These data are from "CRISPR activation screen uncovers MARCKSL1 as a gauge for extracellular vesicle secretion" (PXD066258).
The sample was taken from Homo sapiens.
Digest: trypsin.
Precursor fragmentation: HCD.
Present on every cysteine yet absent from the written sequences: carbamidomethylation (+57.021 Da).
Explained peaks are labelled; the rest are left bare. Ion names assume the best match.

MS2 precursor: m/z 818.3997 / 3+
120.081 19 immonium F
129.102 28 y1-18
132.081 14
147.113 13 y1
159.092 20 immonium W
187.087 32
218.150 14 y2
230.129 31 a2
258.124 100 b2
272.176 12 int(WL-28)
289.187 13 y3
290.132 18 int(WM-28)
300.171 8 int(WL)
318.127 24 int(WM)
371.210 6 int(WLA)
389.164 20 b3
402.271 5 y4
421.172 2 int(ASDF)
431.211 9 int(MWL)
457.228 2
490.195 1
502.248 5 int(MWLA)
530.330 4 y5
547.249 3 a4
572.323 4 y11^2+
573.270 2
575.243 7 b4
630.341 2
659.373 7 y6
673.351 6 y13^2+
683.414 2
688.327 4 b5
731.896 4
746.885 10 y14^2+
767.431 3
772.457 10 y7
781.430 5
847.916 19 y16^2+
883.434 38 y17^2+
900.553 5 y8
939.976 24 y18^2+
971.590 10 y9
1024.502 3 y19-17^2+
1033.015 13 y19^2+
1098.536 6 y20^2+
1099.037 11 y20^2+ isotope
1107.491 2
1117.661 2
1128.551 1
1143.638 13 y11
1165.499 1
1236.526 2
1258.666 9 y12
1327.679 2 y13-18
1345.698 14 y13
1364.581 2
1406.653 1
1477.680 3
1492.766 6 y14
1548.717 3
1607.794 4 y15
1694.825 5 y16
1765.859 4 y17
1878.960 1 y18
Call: AWMWLASDFSDGDAKLEQLAAK
Confidence in the match: 99%
Modifications: none
Error: +1.6 ppm
Bonds covered: 19 of 21
Protein match: E3 SUMO-protein ligase RanBP2 (RANBP2, P49792)
Protein positions: 2104-2125